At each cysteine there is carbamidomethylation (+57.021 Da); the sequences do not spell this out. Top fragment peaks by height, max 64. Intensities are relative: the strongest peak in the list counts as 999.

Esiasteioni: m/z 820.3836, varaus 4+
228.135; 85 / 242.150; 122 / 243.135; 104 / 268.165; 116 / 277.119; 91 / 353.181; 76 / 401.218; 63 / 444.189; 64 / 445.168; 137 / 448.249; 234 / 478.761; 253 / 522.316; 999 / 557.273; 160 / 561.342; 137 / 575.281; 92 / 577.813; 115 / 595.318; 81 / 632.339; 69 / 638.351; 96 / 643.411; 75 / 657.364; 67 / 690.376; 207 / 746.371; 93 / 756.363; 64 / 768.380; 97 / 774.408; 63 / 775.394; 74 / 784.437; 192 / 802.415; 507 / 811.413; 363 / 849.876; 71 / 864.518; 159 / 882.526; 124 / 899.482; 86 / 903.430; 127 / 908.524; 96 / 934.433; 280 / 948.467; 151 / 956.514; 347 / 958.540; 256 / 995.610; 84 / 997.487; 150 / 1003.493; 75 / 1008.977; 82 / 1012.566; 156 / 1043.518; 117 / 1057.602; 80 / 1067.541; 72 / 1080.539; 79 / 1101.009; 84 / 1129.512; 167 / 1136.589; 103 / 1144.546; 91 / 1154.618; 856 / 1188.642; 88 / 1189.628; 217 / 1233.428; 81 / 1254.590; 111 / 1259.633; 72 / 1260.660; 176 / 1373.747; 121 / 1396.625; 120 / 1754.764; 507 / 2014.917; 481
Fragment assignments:
444.19 b4-H2O+
445.17 b4-NH3+
522.32 y4+
557.27 b5-H2O+
575.28 b5+
756.36 b7-NH3+
811.41 y7+
903.43 b8-NH3+
934.43 y15++
997.49 y8+
1003.49 b9-H2O+
1101.01 y17++
1129.51 y18++
1144.55 y9+
1396.63 y11+
1754.76 y14+
2014.92 y16+
Assignment: QGFELPTFTGWFLGWDHDFWSSDPLHR
Match confidence: 0.90
Also possible: none found
PTMs: none | Elemental formula: C157H204N38O41 | Calculated monoisotopic mass: 3277.5046 Da | Error: +0.2 ppm | Matched intensity: 37% | From protein: Gelsolin (gsnb, F1QQQ5) | Neutral mass: 3277.505 Da

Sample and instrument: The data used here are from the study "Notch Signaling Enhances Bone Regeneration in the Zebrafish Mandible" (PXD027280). The sample was prepared from Danio rerio. Conditions of this sample: material: regenerating mandible tissue. The digest was prepared with trypsin. Instrument for these spectra: Q Exactive HF. The peak lists were processed by MaxQuant, which moves fragments of known charge to their 1+ m/z.